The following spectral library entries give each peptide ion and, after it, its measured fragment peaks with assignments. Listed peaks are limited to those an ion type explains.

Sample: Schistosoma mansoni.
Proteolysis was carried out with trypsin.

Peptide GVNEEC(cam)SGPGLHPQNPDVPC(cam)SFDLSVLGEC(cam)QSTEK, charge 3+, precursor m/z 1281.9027
271.138	5	b3
289.097	3	C(cam)Q internal
327.112	5	PC(cam)S-H2O internal
340.162	6	PQN internal
345.122	8	PC(cam)S internal
373.136	7	NEE internal
377.204	5	y3
464.236	11	y4
492.191	5	PC(cam)SF internal
510.167	4	C(cam)SFD internal
552.242	7	PQNPD internal
592.295	5	y5
607.218	39	PC(cam)SFD internal
720.301	8	PC(cam)SFDL internal
752.324	24	y6
881.371	10	y7
938.388	100	y8
1051.472	83	y9
1150.539	32	y10
1237.563	81	y11
1350.659	30	y12
1462.635	7	b14
1465.680	30	y13
1576.681	30	b15
1612.736	12	y14
1699.790	12	y15
1788.762	38	b17
1859.827	11	y16
1869.804	4	b18-H2O
1887.827	65	b18
1956.867	79	y17
2055.915	5	y18
2268.032	3	y20
Estimated probability: 0.99

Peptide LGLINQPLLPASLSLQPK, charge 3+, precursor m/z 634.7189
141.102	16	PA-CO internal
147.113	6	y1
169.097	20	PA internal
173.129	7	SL-CO internal
183.149	11	PL-CO internal
201.123	9	SL internal
211.144	9	PL internal
226.118	8	QP internal
226.156	5	y2-H2O
228.135	5	IN internal
238.118	9	PAS-H2O internal
243.109	9	NQ internal
244.166	33	y2
256.130	9	PAS internal
284.196	13	b3
324.229	7	PLL internal
354.215	7	y3-H2O
355.197	10	y3-NH3
369.214	5	LPAS internal
470.777	8	y9^2+
485.309	5	y4
572.340	24	y5
622.355	21	b6-NH3
639.382	31	b6
685.425	11	y6
719.409	6	b7-NH3
736.434	9	b7
772.455	47	y7
832.498	7	b8-NH3
843.492	29	y8
849.520	22	b8
940.544	100	y9
962.604	12	b9
1053.632	4	y10
Estimated probability: 0.99

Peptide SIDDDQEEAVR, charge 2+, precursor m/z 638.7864
101.071	1	immonium Q
173.128	96	a2
175.119	14	y1
201.123	13	b2
203.066	1	DD-CO internal
229.118	2	ID internal
231.061	2	DD internal
274.187	2	y2
345.225	5	y3
474.266	11	y4
603.309	11	y5
714.339	5	y6-NH3
731.369	16	y6
846.395	22	y7
961.419	25	y8
1076.448	100	y9
Estimated probability: 0.99

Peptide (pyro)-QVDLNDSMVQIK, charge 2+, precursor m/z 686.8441
101.071	21	immonium Q
104.053	10	immonium M
129.102	66	y1-H2O
130.086	37	y1-NH3
147.113	65	y1
183.113	55	a2
200.140	7	LN-CO internal
201.123	83	DL-CO internal
211.108	31	b2
219.081	6	SM internal
228.134	37	LN internal
229.118	11	DL internal
230.077	12	ND internal
242.149	7	QI internal
260.197	40	y2
318.148	7	SMV internal
326.134	42	b3
334.108	8	DSM internal
343.162	9	DLN internal
359.175	10	MVQ internal
370.244	44	y3-H2O
371.229	44	y3-NH3
388.256	31	y3
411.224	25	a4
439.218	15	b4
487.324	65	y4
618.365	22	y5
668.291	8	b6
705.394	49	y6
738.292	9	b7-NH3
820.422	59	y7
917.439	37	y8-NH3
934.464	100	y8
Estimated probability: 0.99

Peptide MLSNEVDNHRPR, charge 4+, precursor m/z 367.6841
102.054	9	immonium E
104.053	13	immonium M
110.072	100	immonium H
112.087	9	immonium R-NH3
157.108	4	y1-H2O
158.092	5	y1-NH3
175.119	35	y1
217.137	17	a2
245.132	5	b2
272.172	9	y2
331.124	2	SNE internal
340.190	5	y5^2+
397.705	2	y6^2+
411.246	2	y3-NH3
447.241	2	y7^2+
Estimated probability: 0.99